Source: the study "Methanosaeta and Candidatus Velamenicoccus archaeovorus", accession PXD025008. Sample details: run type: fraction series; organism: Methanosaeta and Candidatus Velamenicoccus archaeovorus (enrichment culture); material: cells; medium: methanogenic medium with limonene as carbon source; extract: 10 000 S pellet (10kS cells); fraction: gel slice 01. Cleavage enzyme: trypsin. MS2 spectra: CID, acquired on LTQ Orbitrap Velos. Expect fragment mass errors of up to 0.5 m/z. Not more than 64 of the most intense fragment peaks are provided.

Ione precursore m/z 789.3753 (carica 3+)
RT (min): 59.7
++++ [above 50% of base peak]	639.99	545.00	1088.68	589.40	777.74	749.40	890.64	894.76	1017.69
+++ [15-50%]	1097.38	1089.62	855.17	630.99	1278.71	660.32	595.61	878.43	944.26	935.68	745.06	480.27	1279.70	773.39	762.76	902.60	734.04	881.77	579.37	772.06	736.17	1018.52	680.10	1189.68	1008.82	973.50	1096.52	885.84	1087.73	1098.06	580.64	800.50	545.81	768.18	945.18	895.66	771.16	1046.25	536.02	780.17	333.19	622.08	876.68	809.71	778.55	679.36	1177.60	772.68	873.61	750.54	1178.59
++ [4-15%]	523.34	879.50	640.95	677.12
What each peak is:
333.19  y3 +GTR
480.27  y4 +M[Oxidation]
579.37  y5 +V
749.40  y7 +GL
878.43  y8 +E
1088.68  y10 +PL
545.00  y10 2+
1189.68  y11 +T
595.61  y11 2+
771.16  y14 2+ +M[Oxidation]GF
523.34  b5
1177.60  b11
589.40  b11 2+
1278.71  b12 +T
639.99  b12 2+
745.06  b14 2+ +PL
809.71  b15 2+ +E
894.76  b17 2+ +GL
944.26  b18 2+ +V
1017.69  b19 2+ +M[Oxidation]
1046.25  b20 2+ +G
1096.52  b21 2+ +T
630.99  b12-H2O 2+
679.36  b13-H2O 2+
800.50  b15-H2O 2+
1087.73  b21-H2O 2+
973.50  b9 or y9-H2O
750.54  y7 13C
879.50  y8 13C
1089.62  y10 13C
1178.59  b11 13C
1279.70  b12 13C
Best match: HGQSIDTSM[Oxidation]GFTPLEGLVM[Oxidation]GTR, firm, 99%
Formula: C99H160N28O35S2; Calculated monoisotopic mass: 2365.1042 Da; Share of listed intensity explained: 58%